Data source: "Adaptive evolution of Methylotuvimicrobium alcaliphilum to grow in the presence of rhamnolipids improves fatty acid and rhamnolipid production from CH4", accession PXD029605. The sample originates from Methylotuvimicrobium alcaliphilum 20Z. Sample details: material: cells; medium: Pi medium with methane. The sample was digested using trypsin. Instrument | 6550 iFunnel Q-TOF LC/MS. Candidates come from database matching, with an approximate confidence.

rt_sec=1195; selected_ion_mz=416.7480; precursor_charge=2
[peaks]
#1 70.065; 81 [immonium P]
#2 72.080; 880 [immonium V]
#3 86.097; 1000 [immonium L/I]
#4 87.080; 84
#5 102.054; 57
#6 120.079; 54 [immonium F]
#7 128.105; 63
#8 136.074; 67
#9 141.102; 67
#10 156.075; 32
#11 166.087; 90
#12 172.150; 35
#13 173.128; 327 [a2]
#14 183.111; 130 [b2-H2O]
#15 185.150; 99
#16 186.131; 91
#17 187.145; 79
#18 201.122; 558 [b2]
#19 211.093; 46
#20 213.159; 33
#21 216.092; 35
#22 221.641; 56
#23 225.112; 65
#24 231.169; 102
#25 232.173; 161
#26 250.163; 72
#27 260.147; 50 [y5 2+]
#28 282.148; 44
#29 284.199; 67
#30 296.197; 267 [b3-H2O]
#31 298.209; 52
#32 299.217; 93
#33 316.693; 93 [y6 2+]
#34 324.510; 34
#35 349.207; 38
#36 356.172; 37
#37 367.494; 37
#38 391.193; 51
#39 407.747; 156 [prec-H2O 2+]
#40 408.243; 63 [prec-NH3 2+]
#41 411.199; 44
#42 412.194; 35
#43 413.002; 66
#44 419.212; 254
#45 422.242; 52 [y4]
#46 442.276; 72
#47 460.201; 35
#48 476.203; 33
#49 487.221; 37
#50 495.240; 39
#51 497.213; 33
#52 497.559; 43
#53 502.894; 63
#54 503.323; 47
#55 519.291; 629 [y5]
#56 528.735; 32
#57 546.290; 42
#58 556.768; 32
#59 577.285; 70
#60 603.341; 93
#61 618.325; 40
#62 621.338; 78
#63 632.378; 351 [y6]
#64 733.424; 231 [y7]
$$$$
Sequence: VTIPAGFK, 0.90
Modifications: none; Precursor mass error: -4.8 ppm; Matched intensity: 62%; Backbone bonds with an ion: 4 of 7; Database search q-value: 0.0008; Taxon: Methylotuvimicrobium alcaliphilum